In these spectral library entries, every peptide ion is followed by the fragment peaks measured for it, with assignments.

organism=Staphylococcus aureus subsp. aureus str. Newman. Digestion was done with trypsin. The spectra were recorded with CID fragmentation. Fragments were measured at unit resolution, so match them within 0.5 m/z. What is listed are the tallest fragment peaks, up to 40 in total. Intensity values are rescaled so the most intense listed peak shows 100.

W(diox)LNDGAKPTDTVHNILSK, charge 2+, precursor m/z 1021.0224
689.35 4 b6
711.51 5 y6
741.10 11 y14²⁺
773.58 4
782.66 4
791.58 4
795.58 5
839.24 4
846.81 4
848.51 5
855.75 6 y16²⁺
895.29 5
896.14 5
903.24 21 y17-H2O²⁺
904.26 8
912.18 100 y17²⁺
913.13 6
925.18 5
930.41 9
931.33 15
939.26 6
948.18 8
963.82 5
972.64 3
989.73 4
994.75 6
1003.56 60
1012.24 10 precursor-H2O²⁺
1112.55 4 b10-H2O
1130.53 6 b10
1188.62 6
1206.71 4 y11-H2O
1224.68 35 y11
1225.86 23 y11+i
1226.98 6
1302.94 4
1352.85 6 y12
1477.00 4
1480.96 12 y14
1481.78 8 y14+i
Posterior probability: 90%